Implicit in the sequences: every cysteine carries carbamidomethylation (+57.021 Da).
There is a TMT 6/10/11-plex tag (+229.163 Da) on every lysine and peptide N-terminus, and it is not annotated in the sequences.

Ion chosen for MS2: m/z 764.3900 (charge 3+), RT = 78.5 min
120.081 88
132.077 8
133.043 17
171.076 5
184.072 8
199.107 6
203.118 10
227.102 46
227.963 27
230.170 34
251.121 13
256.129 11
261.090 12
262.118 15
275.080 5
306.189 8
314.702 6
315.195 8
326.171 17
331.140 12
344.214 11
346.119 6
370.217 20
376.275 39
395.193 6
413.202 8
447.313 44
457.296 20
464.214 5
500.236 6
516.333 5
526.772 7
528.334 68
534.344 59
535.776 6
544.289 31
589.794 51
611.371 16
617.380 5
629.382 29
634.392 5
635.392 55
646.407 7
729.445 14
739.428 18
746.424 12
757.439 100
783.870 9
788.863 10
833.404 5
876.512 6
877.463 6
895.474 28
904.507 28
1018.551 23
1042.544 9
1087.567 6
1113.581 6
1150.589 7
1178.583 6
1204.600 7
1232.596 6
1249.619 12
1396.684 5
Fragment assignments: 376.28 = y1 | 447.31 = y2 | 534.34 = y3 | 635.39 = y4 | 895.47 = y6 | 1042.54 = y7 | 1113.58 = y8 | 344.21 = b1 | 457.30 = b2 | 528.33 = b3 | 629.38 = b4 | 757.44 = b5 | 904.51 = b6 | 1018.55 = b7 | 1178.58 = b8 | 1249.62 = b9 | 1396.68 = b10 | 516.33 = y3-H2O | 617.38 = y4-H2O | 746.42 = y5-H2O | 877.46 = y6-H2O | 611.37 = b4-H2O | 739.43 = b5-H2O | 1232.60 = b9-NH3 | 729.45 = a5 | 876.51 = a6 | 1150.59 = a8 | 261.09 = internal ME | 262.12 = internal FN | 275.08 = internal NC | 346.12 = internal NCA | 120.08 = immonium F | 133.04 = immonium C(cam) | 230.17 = cleaved tag
Putative IDs:
#1 NLATQFNCAFMETSAK, probability 99%
Modified residues: only the fixed ones; Molecular formula: C94[13C]8H161N23[15N]2O30S2; Monoisotopic mass: 2290.1492 Da; Mass error: -0.4 ppm; Intensity explained: 68%; Backbone bonds with an ion: 14 of 15; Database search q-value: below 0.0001; Protein: Ras-related protein Rap1 (Rap1, P08645); Taxon: Drosophila melanogaster; Neutral mass: 2290.148 Da; Order not fixed by the main ion series: M11-E12

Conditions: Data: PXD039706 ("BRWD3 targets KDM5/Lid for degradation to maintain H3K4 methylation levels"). The material is from Drosophila melanogaster. Conditions of this sample: material: embryos; time: 18-24 h after egg laying; extract: anti-HA immunoprecipitation; mixed conditions: BRWD3-HA IP and Oregon-R control IP, 3 replicates each. Digestion of the proteins employed trypsin. Recorded with HCD fragmentation (instrument: Orbitrap Fusion).